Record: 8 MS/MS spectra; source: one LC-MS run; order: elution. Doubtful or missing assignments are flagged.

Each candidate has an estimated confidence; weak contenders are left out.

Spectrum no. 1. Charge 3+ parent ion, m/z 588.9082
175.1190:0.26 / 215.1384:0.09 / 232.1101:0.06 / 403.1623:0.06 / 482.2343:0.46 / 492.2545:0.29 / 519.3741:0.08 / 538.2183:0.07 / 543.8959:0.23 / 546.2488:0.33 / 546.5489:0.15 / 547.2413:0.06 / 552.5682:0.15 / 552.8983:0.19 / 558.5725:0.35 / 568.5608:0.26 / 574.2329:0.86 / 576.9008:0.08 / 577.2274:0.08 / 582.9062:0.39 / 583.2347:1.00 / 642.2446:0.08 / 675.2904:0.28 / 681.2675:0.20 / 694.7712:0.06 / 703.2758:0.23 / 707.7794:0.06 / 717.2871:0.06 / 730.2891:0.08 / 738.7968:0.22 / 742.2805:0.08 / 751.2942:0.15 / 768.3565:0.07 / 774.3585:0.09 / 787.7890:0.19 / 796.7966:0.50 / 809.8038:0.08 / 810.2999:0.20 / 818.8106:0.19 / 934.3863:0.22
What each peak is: 175.12 -> y1 +R | 482.23 -> y4 +GSY | 703.28 -> y12(2+) | 738.80 -> y13(2+) +A | 818.81 -> y14(2+) +C(cam) | 642.24 -> b11(2+) | 730.29 -> y6-18 | 809.80 -> y14-18(2+) | 810.30 -> y14-17(2+) | 582.91 -> precursor-18(3+) | 583.23 -> precursor-17(3+)
Possible peptides:
1. KC(cam)APGTC(cam)QNLDGSYR with a calcium ion in place of two protons (+37.947 Da) (unlocalised) - 0.40
Precursor neutral mass: 1763.703 Da

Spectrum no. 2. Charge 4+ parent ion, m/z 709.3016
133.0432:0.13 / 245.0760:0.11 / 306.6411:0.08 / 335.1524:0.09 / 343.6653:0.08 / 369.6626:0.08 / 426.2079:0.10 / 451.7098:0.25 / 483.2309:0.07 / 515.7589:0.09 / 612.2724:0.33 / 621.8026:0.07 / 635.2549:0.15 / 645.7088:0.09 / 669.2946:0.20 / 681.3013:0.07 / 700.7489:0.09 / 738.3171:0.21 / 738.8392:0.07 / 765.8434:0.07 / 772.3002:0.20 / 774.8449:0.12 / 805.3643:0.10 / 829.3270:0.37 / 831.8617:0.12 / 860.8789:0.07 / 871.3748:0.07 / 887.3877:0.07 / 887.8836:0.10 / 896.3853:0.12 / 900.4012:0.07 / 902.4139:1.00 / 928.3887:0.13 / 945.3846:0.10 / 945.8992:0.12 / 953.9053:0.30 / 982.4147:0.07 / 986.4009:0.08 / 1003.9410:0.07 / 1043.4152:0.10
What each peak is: 635.25 -> y5 | 805.36 -> y7 +GI | 902.41 -> y8 +P | 451.71 -> y8(2+) | 515.76 -> y9(2+) +K | 774.84 -> y13(2+) | 831.86 -> y14(2+) +N | 896.39 -> y15(2+) +E | 953.91 -> y16(2+) +D | 426.21 -> b3 +(cam)-RPD | 483.23 -> b4 +G | 612.27 -> b5 +E | 306.64 -> b5(2+) | 669.29 -> b6 +G | 335.15 -> b6(2+) | 829.33 -> b7 +C(cam) | 928.39 -> b8 +V | 1043.42 -> b9 +D | 621.80 -> y11-17(2+) | 765.84 -> y13-18(2+) | 887.39 -> y15-18(2+) | 887.88 -> y15-17(2+) | 945.38 -> y16-17(2+) | 900.40 -> a8 | 245.08 -> internal DE | 133.04 -> Imm-C(cam)
Possible peptides:
1. (cam)-RPDGEGC(cam)VDENEC(cam)QTKPGIC(cam)ENGR - 0.70
Precursor neutral mass: 2833.177 Da

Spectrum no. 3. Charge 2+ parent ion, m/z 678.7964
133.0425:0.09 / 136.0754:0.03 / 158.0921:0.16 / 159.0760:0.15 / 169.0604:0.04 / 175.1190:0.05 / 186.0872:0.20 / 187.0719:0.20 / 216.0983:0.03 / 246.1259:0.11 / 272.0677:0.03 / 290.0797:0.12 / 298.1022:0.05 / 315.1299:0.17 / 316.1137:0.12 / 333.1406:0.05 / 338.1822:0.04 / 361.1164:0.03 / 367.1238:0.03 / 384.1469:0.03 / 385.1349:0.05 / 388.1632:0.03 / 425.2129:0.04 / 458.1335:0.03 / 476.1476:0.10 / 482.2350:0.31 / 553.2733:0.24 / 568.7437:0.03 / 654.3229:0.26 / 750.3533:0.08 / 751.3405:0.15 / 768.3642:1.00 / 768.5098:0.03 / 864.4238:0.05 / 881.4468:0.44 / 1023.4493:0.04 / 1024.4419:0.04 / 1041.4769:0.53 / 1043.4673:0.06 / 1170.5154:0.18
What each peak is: 175.12 -> y1 +R | 338.18 -> y2 +Y | 425.21 -> y3 +S | 482.24 -> y4 +G | 553.27 -> y5 +A | 654.32 -> y6 +T | 768.36 -> y7 +N | 881.45 -> y8 +I | 1041.48 -> y9 +C(cam) | 1170.52 -> y10 +E | 187.07 -> b2 +N(deam)A | 316.11 -> b3 +E | 476.15 -> b4 +C(cam) | 158.09 -> y1-17 | 750.35 -> y7-18 | 751.34 -> y7-17 | 864.42 -> y8-17 | 1024.44 -> y9-17 | 169.06 -> b2-18 | 298.10 -> b3-18 | 458.13 -> b4-18 | 159.08 -> a2 | 216.10 -> internal NT | 272.07 -> internal EC(cam)-18 | 290.08 -> internal EC(cam) | 361.12 -> internal AEC(cam) | 388.16 -> internal C(cam)IN | 133.04 -> Imm-C(cam) | 136.08 -> Imm-Y
Possible peptides:
1. N(deam)AEC(cam)INTAGSYR - 0.98
Molecular formula: C54H85N17O22S; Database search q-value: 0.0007; Source protein: Fibrillin-1 (FBN1, P35555); Position in protein: 1821-1832; Precursor neutral mass: 1355.578 Da

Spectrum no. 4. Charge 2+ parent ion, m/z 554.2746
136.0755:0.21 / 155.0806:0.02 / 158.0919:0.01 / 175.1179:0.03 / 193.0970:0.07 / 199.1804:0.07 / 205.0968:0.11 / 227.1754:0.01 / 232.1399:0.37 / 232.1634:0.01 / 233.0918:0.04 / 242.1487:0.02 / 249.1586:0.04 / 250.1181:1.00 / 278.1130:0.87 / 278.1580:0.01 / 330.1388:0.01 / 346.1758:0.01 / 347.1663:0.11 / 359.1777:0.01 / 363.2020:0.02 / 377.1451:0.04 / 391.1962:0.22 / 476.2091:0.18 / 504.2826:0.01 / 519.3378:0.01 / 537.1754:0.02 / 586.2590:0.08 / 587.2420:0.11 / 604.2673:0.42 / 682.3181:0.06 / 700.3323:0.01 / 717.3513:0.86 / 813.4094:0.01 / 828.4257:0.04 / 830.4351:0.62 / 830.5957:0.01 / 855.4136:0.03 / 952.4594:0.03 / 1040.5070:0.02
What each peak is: 175.12 -> y1 +R | 232.14 -> y2 +G | 347.17 -> y3 +D | 476.21 -> y4 +E | 604.27 -> y5 +Q | 717.35 -> y6 +L | 359.18 -> y6(2+) | 830.44 -> y7 +I | 278.11 -> b2 +(cam)-GY | 391.20 -> b3 +I | 504.28 -> b4 +L | 158.09 -> y1-17 | 330.14 -> y3-17 | 586.26 -> y5-18 | 587.24 -> y5-17 | 813.41 -> y7-17 | 250.12 -> a2 | 363.20 -> a3 | 199.18 -> internal IL-28 | 227.18 -> internal IL | 242.15 -> internal LQ | 136.08 -> Imm-Y
Possible peptides:
1. (cam)-GYILQEDGR - 0.70
Precursor neutral mass: 1106.535 Da

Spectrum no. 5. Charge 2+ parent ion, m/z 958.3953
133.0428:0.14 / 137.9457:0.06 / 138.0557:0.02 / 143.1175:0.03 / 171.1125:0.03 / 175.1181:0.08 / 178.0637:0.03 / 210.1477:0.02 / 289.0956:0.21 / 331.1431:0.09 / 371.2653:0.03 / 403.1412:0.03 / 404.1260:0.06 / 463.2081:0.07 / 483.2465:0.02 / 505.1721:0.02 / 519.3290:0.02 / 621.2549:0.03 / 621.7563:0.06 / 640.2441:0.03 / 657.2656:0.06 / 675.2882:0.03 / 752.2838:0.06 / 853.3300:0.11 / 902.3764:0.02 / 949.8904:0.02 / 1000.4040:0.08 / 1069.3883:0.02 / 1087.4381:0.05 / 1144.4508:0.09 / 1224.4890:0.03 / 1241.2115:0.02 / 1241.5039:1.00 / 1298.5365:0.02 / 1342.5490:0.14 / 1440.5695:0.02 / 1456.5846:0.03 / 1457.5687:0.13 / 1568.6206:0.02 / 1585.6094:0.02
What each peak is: 175.12 -> y1 +R | 463.21 -> y3 +C(cam)Q | 752.28 -> y5 +C(cam)E | 853.33 -> y6 +T | 1000.40 -> y7 +F | 1087.44 -> y8 +S | 1144.45 -> y9 +G | 1241.50 -> y10 +P | 621.25 -> y10(2+) | 1342.55 -> y11 +T | 1457.57 -> y12 +N(deam) | 171.11 -> b2 +GI | 331.14 -> b3 +C(cam) | 1224.49 -> y10-17 | 1568.62 -> y13-17 | 657.27 -> b6-18 | 143.12 -> a2 | 289.10 -> internal C(cam)Q | 404.13 -> internal C(cam)QN(deam) | 505.17 -> internal C(cam)QN(deam)T | 133.04 -> Imm-C(cam)
Possible peptides:
1. GIC(cam)QN(deam)TPGSFTC(cam)EC(cam)QR - 0.95
Molecular formula: C75H118N24O29S3; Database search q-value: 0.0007; Source protein: Fibrillin-1 (FBN1, P35555); Position in protein: 2539-2554; Precursor neutral mass: 1914.776 Da

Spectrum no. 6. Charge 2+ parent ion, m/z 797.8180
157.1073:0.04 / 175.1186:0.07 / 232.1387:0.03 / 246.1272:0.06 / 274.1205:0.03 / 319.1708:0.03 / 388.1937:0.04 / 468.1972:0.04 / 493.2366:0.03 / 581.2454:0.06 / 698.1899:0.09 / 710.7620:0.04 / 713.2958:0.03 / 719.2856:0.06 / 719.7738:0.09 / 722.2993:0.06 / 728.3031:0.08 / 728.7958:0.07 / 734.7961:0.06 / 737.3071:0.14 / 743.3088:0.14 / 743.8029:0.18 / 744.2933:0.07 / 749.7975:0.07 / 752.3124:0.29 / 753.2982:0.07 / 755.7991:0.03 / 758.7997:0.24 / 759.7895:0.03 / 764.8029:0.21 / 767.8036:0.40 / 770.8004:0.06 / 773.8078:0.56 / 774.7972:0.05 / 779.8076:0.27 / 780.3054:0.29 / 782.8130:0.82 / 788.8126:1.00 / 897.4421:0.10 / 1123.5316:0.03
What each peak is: 175.12 -> y1 +R | 232.14 -> y2 +G | 319.17 -> y3 +S | 493.24 -> y5 +SS | 897.44 -> y9 | 581.25 -> y11(2+) +PE(ca) | 274.12 -> b2 +C(cam)L | 698.19 -> b5 +C(cam)PE(ca) | 157.11 -> y1-18 | 388.19 -> y4-18 | 246.13 -> a2 | 788.81 -> precursor-18(2+)
Possible peptides:
1. C(cam)LC(cam)PEGFSLSSSGR + a calcium ion in place of two protons (+37.947 Da) (site open) - 0.75
Precursor neutral mass: 1593.621 Da

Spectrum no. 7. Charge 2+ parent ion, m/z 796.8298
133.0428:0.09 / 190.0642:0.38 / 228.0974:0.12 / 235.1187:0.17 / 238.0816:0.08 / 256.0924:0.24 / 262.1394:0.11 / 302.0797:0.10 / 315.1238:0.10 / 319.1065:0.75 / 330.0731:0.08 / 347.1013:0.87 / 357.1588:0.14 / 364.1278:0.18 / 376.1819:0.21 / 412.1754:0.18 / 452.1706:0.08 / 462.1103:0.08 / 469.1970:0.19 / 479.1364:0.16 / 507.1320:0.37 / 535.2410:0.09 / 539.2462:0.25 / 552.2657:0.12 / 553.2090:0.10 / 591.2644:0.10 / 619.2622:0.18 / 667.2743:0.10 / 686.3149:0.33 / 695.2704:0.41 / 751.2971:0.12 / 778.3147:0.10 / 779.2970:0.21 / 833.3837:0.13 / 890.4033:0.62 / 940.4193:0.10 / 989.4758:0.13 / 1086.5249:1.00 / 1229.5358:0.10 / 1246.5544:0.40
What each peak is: 262.14 -> y2 +DK | 376.18 -> y3 +N | 539.25 -> y4 +Y | 686.31 -> y5 +F | 833.38 -> y6 +F | 890.40 -> y7 +G | 989.48 -> y8 +V | 1086.52 -> y9 +P | 1246.55 -> y10 +C(cam) | 347.10 -> b2 +(cam)-C(cam)E | 507.13 -> b3 +C(cam) | 1229.54 -> y10-17 | 190.06 -> a1 | 319.11 -> a2 | 479.14 -> a3 | 357.16 -> internal C(cam)PV | 133.04 -> Imm-C(cam)
Possible peptides:
1. (cam)-C(cam)EC(cam)PVGFFYNDK - 0.70
2. C(cam)E(cam)C(cam)PVGFFYNDK - 0.05
Precursor neutral mass: 1591.645 Da

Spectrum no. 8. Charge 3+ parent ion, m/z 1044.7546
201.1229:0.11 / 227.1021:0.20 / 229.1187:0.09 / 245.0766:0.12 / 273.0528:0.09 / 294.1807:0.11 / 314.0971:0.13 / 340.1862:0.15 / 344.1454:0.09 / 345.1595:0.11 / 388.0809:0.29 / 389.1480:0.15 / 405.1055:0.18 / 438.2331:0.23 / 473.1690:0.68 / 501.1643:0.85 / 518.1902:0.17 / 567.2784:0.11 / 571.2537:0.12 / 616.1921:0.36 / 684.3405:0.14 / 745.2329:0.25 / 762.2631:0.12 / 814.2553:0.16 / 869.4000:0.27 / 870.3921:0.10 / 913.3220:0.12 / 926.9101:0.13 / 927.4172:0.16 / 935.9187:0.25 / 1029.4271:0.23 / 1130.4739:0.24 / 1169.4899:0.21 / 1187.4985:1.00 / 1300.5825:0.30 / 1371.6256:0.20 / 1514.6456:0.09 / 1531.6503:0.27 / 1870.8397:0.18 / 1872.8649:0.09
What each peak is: 294.18 -> y2 +FK | 438.23 -> y4 +GS | 567.28 -> y5 +E | 869.40 -> y8 +SNT | 1029.43 -> y9 +C(cam) | 1130.47 -> y10 +T | 1187.50 -> y11 +G | 1300.58 -> y12 +L | 1371.63 -> y13 +A | 1531.65 -> y14 +C(cam) | 1870.84 -> y17 +PEI | 935.92 -> y17(2+) | 273.05 -> b2 +C(pyrocam)E | 388.08 -> b3 +D | 501.16 -> b4 +I | 616.19 -> b5 +D | 745.23 -> b6 +E | 1169.49 -> y11-18 | 926.91 -> y17-18(2+) | 473.17 -> a4 | 201.12 -> internal DI-28 | 227.10 -> internal EP | 229.12 -> internal DI | 245.08 -> internal ED | 340.19 -> internal PEI | 344.15 -> internal DID | 345.16 -> internal IC(cam)A | 389.15 -> internal EC(cam)V | 405.11 -> internal DEC(cam) | 518.19 -> internal IDEC(cam) | 571.25 -> internal PEIC(cam)A | 684.34 -> internal PEIC(cam)AL | 927.42 -> y17-18(2+) 13C
Possible peptides:
1. C(pyrocam)EDIDEC(cam)VEEPEIC(cam)ALGTC(cam)SNTEGSFK - 0.75
Precursor neutral mass: 3131.242 Da

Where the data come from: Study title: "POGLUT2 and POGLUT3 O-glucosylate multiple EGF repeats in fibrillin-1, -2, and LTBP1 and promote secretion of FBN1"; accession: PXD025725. organism=Homo sapiens. Recorded for this sample: strain: HEK293T; material: recombinant protein purified from conditioned medium; genotype: POGLUT2 and POGLUT3 double knockout; protein: FBN1 C-terminal fragment. Digested with trypsin. Peptides were fragmented with HCD and the spectra were recorded on Q Exactive.